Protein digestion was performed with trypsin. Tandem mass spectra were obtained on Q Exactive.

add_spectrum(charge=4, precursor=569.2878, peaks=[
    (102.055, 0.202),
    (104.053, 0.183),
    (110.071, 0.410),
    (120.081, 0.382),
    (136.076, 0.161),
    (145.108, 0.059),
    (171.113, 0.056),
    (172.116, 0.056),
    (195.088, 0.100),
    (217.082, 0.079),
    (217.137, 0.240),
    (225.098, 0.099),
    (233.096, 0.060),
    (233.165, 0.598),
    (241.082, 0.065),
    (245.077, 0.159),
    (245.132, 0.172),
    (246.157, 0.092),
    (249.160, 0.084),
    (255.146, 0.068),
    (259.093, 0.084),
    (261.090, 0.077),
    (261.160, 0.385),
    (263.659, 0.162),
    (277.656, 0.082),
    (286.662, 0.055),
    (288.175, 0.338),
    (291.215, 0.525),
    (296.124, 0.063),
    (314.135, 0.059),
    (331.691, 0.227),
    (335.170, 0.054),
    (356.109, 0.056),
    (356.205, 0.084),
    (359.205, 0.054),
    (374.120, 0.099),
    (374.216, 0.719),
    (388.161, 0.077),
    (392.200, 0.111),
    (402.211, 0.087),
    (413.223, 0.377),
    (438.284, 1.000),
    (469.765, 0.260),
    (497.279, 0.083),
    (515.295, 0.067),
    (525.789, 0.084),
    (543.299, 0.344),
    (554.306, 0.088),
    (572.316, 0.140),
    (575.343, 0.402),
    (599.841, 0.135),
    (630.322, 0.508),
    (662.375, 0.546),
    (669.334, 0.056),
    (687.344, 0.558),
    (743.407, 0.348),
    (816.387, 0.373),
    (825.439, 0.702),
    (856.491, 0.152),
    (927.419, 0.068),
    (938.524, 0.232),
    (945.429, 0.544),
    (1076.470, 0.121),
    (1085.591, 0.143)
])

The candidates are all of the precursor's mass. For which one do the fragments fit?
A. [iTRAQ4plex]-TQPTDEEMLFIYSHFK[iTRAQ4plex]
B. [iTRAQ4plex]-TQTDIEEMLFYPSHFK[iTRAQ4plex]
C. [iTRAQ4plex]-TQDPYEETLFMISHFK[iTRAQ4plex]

[iTRAQ4plex]-TQPTDEEMLFIYSHFK[iTRAQ4plex], listed as A.

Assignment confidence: confident, 99%
Peak annotations: y_1 291.215; y_2 438.284; y_3 575.343; y_3++ 288.175; y_4 662.375; y_4++ 331.691; y_5 825.439; y_5++ 413.223; y_6 938.524; y_6++ 469.765; y_7 1085.591; y_7++ 543.299; y_8++ 599.841; b_1 246.157; b_2 374.216; b_4 572.316; b_5 687.344; b_6 816.387; b_7 945.429; b_8 1076.470; b_2-H2O 356.205; b_4-H2O 554.306; b_5-H2O 669.334; b_7-H2O 927.419; internal-TD 217.082; internal-ML-CO 217.137; internal-SH 225.098; internal-EM-CO 233.096; internal-LF-CO 233.165; internal-EE-H2O 241.082; internal-DE 245.077; internal-ML 245.132; internal-EE 259.093; internal-EM 261.090; internal-LF 261.160; internal-PTD-H2O 296.124; internal-PTD 314.135; internal-DEE-H2O 356.109; internal-DEE 374.120; internal-YSH 388.161; internal-MLF 392.200; E immonium 102.055; M immonium 104.053; H immonium 110.071; F immonium 120.081; Y immonium 136.076; tag ion 145.108